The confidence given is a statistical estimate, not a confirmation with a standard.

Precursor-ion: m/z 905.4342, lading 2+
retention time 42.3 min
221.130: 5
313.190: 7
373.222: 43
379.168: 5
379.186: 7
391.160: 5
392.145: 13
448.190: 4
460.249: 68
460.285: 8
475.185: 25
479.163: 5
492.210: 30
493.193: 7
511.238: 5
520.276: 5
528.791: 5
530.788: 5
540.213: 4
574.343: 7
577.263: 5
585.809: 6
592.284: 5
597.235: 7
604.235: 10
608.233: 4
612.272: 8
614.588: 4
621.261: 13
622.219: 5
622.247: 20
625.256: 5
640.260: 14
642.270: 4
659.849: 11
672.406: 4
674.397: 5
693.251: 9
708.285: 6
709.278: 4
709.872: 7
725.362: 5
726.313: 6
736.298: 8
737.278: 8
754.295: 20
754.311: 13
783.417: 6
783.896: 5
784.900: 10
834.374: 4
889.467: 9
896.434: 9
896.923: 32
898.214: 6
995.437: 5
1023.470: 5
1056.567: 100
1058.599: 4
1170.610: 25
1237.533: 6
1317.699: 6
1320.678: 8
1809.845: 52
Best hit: DQ(+0.98)FTFNPATDVISPTR
Probability correct: 95%
Calculated monoisotopic mass: 1808.8581 Da; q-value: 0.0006
Peak identities:
- y3, 373.222
- b3, 392.145
- y4, 460.249
- b4-18, 475.185
- b4, 493.193
- y10-17^2+, 520.276
- y10^2+, 528.791
- y11^2+, 585.809
- b5-18, 622.247
- b5, 640.260
- y6, 672.406
- y13^2+, 709.872
- a6, 726.313
- b6-18, 736.298
- b6-17, 737.278
- b6, 754.311
- prec-18^2+, 896.434
- prec-17^2+, 896.923
- y10, 1056.567
- y11, 1170.610
- b11, 1237.533
- y12, 1317.699

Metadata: The specimen is from Caulobacter vibrioides NA1000. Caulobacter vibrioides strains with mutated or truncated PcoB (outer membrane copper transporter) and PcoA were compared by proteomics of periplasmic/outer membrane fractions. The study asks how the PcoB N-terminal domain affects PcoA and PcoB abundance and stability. Conditions of this sample: strain: NA1000; medium: PYE. Proteins were cut into peptides with trypsin. Acquisition was done on timsTOF Pro.